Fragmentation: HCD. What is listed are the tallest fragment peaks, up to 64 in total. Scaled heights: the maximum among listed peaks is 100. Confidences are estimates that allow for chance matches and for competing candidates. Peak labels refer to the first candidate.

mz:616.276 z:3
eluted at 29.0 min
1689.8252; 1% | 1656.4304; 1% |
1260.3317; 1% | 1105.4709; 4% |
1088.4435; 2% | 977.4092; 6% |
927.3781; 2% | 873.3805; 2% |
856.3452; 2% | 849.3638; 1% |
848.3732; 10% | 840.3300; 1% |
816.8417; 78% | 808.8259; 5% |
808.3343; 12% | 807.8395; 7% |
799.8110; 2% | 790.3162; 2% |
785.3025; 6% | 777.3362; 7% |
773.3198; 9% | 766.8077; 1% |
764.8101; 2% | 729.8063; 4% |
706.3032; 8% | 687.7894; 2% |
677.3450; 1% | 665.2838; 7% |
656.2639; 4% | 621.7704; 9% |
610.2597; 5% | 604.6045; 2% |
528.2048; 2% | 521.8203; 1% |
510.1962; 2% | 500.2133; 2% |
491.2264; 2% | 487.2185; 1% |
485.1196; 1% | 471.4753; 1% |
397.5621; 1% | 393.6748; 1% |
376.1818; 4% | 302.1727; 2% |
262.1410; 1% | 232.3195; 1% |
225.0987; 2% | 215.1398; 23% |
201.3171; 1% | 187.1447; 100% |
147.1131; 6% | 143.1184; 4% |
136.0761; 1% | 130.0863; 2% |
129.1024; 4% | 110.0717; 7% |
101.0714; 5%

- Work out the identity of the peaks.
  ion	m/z
y1	147.1131
y2	262.1410
y3	376.1818
y6	706.3032
y7	777.3362
y8	848.3732
y9	977.4092
y10	1105.4709
y11++	621.7704
y12++	665.2838
y13++	729.8063
y14++	773.3198
y15++	816.8417
y16++	873.3805
b2	215.1398
b3	302.1727
b9++	500.2133
y1-H2O	129.1024
y1-NH3	130.0863
y4-H2O	487.2185
y10-NH3	1088.4435
y14-NH3++	764.8101
y15-H2O++	807.8395
y15-NH3++	808.3343
b9-H2O++	491.2264
a2	187.1447
p-H2O+++	610.2597
int SH	225.0987
immonium Q	101.0714
immonium H	110.0717

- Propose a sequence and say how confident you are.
  TLSSESHQEAASNENDK
Confidence in the match: very strong, 99%

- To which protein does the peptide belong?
  Serine/threonine-protein phosphatase 4 regulatory subunit 1 (PPP4R1, Q8TF05), residues 409 to 425.

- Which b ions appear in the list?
  b2, b3 and b9.

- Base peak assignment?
  Identity of m/z 187.1447: a2 - the first 2 residues (TL), charge 1+, minus CO.

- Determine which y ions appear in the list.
  y1, y2, y3, y6, y7, y8, y9, y10, y11, y12, y13, y14, y15 and y16.